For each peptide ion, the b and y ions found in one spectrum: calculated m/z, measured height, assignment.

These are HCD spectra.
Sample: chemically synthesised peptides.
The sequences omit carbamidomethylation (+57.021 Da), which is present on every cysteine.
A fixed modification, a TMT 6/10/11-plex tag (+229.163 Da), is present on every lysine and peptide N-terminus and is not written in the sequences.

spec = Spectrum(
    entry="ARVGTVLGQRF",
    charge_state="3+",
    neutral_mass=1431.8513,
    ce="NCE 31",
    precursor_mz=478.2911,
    ions=[(166.086,33,"y1"),(229.158,22,"b2++"),(301.207,5,"b1"),(307.203,4,"b4++"),(310.679,5,"y5++"),(322.187,4,"y2"),(357.727,11,"b5++"),(407.261,21,"b6++"),(450.246,9,"y3"),(463.803,52,"b7++"),(492.314,35,"b8++"),(507.267,85,"y4"),(556.343,50,"b9++"),(620.352,100,"y5"),(719.420,30,"y6"),(813.514,5,"b6"),(820.468,12,"y7"),(877.489,14,"y8"),(976.557,13,"y9"),(983.620,6,"b8")]
)

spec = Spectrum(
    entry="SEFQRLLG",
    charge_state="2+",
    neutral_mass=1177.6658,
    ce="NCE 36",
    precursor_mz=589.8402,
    ions=[(189.123,23,"y2"),(317.202,15,"b1"),(439.240,96,"b5++"),(446.245,74,"b2"),(458.309,15,"y4"),(495.782,25,"b6++"),(552.324,29,"b7++"),(593.313,100,"b3"),(721.372,42,"b4"),(733.436,51,"y6"),(862.478,29,"y7")]
)

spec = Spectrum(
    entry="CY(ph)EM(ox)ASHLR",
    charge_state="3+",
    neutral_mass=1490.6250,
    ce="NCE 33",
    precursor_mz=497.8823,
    ions=[(175.119,52,"y1"),(213.135,20,"y3++"),(256.651,32,"y4++"),(288.203,29,"y2"),(292.169,23,"y5++"),(365.687,14,"y6++"),(390.201,31,"b1"),(425.262,54,"y3"),(512.294,100,"y4"),(583.331,82,"y5"),(602.722,7,"b7++"),(633.231,55,"b2"),(762.273,80,"b3"),(909.309,10,"b4"),(980.346,5,"b5")]
)

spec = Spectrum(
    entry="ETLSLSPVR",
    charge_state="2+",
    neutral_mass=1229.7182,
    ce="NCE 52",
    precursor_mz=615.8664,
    ions=[(175.119,100,"y1"),(274.187,3,"y2"),(359.213,59,"b1"),(371.240,18,"y3"),(458.272,8,"y4"),(460.260,63,"b2"),(571.356,4,"y5"),(573.345,44,"b3"),(658.388,5,"y6"),(660.377,57,"b4"),(771.472,3,"y7"),(773.461,7,"b5"),(860.493,4,"b6"),(872.520,3,"y8")]
)

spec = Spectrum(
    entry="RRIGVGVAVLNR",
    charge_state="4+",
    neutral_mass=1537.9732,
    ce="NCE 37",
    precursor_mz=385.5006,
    ions=[(175.119,59,"y1"),(201.627,1,"y3++"),(238.164,3,"b4+++"),(271.690,3,"b2++"),(289.162,34,"y2"),(290.194,11,"b6+++"),(356.743,6,"b4++"),(386.271,7,"b1"),(402.246,100,"y3"),(406.277,17,"b5++"),(434.788,83,"b6++"),(484.322,42,"b7++"),(501.314,33,"y4"),(519.840,22,"b8++"),(572.352,20,"y5"),(868.568,6,"b6"),(967.636,3,"b7")]
)

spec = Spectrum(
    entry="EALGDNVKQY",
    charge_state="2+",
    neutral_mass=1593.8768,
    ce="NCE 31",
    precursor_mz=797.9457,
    ions=[(359.213,54,"b1"),(430.250,53,"b2"),(543.334,48,"b3"),(600.355,11,"b4"),(643.379,77,"b8++"),(667.398,44,"y3"),(707.409,66,"b9++"),(715.382,100,"b5"),(766.466,18,"y4"),(829.425,30,"b6"),(880.509,80,"y5"),(928.494,29,"b7"),(995.536,13,"y6"),(1052.557,50,"y7"),(1165.641,30,"y8"),(1236.679,41,"y9")]
)

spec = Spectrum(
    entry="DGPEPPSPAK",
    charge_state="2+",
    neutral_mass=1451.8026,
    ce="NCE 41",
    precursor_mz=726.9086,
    ions=[(345.197,66,"b1"),(364.729,2,"y5++"),(376.276,42,"y1"),(402.219,38,"b2"),(413.255,17,"y6++"),(447.313,8,"y2"),(499.271,20,"b3"),(544.366,87,"y3"),(628.314,92,"b4"),(631.398,28,"y4"),(725.367,18,"b5"),(728.450,45,"y5"),(822.419,2,"b6"),(825.503,100,"y6"),(909.452,11,"b7"),(1051.599,3,"y8"),(1077.541,3,"b9"),(1108.620,10,"y9")]
)

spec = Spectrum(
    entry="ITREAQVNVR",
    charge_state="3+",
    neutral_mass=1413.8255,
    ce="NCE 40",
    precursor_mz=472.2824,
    ions=[(175.119,100,"y1"),(274.187,12,"y2"),(300.705,13,"b3++"),(343.254,27,"b1"),(365.226,5,"b4++"),(388.230,31,"y3"),(400.745,6,"b5++"),(444.302,15,"b2"),(464.774,42,"b6++"),(487.299,28,"y4"),(514.309,13,"b7++"),(536.797,5,"y9++"),(571.330,35,"b8++"),(615.357,21,"y5"),(620.864,10,"b9++"),(686.394,20,"y6"),(800.483,2,"b5"),(815.437,14,"y7")]
)

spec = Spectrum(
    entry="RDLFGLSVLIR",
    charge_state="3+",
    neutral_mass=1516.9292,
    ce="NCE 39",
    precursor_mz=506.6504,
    ions=[(175.119,100,"y1"),(193.639,9,"b1++"),(251.153,92,"b2++"),(288.203,11,"y2"),(307.695,11,"b3++"),(381.229,11,"b4++"),(386.271,4,"b1"),(401.287,43,"y3"),(409.740,39,"b5++"),(452.784,15,"y8++"),(466.282,17,"b6++"),(500.355,32,"y4"),(501.298,22,"b2"),(509.798,89,"b7++"),(559.332,88,"b8++"),(587.388,100,"y5"),(615.874,66,"b9++"),(672.416,11,"b10++"),(700.472,19,"y6"),(757.493,49,"y7"),(761.451,4,"b4"),(818.472,12,"b5"),(904.561,13,"y8"),(931.556,4,"b6"),(1017.646,16,"y9"),(1117.657,7,"b8")]
)

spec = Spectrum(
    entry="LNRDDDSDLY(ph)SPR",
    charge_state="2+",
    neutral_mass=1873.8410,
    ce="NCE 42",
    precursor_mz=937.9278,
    ions=[(175.119,70,"y1"),(272.172,79,"y2"),(343.254,44,"b1"),(359.204,24,"y3"),(457.297,26,"b2"),(479.743,24,"b6++"),(523.259,6,"b7++"),(580.773,97,"b8++"),(602.233,11,"y4"),(613.398,21,"b3"),(637.315,12,"b9++"),(715.317,100,"y5"),(728.425,30,"b4"),(758.830,8,"b10++"),(830.344,8,"y6"),(843.452,37,"b5"),(917.376,50,"y7"),(958.479,52,"b6"),(1032.403,18,"y8"),(1045.511,8,"b7"),(1147.430,13,"y9"),(1160.538,54,"b8")]
)

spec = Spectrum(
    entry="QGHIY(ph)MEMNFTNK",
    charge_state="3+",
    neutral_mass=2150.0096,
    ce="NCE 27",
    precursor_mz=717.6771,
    ions=[(120.081,1,"imm. F"),(276.658,6,"b3++"),(333.200,6,"b4++"),(369.721,2,"y4++"),(376.276,25,"y1"),(426.742,3,"y5++"),(454.715,43,"b5++"),(490.319,30,"y2"),(520.235,19,"b6++"),(552.309,9,"b3"),(584.757,100,"b7++"),(591.366,55,"y3"),(650.277,28,"b8++"),(665.393,7,"b4"),(707.298,66,"b9++"),(738.435,27,"y4"),(780.833,19,"b10++"),(831.356,3,"b11++"),(852.478,19,"y5"),(908.423,2,"b5"),(983.518,6,"y6"),(1039.463,2,"b6"),(1168.506,3,"b7"),(1243.601,2,"y8")]
)

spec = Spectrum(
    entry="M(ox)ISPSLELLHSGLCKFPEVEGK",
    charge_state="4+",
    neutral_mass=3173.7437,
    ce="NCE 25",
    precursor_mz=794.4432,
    ions=[(376.276,19,"y1"),(433.297,11,"y2"),(562.340,11,"y3"),(649.357,48,"y13+++"),(661.408,15,"y4"),(683.884,41,"b10++"),(687.052,19,"y14+++"),(724.747,7,"y15+++"),(727.400,52,"b11++"),(763.423,67,"b16+++"),(776.434,63,"y9++"),(790.451,100,"y5"),(838.788,15,"b18+++"),(861.487,56,"y11++"),(887.504,41,"y6"),(905.003,81,"y12++"),(914.825,26,"b20+++"),(933.522,15,"y21+++"),(973.532,78,"y13++"),(1003.533,19,"b7"),(1030.074,15,"y14++"),(1229.701,26,"b9")]
)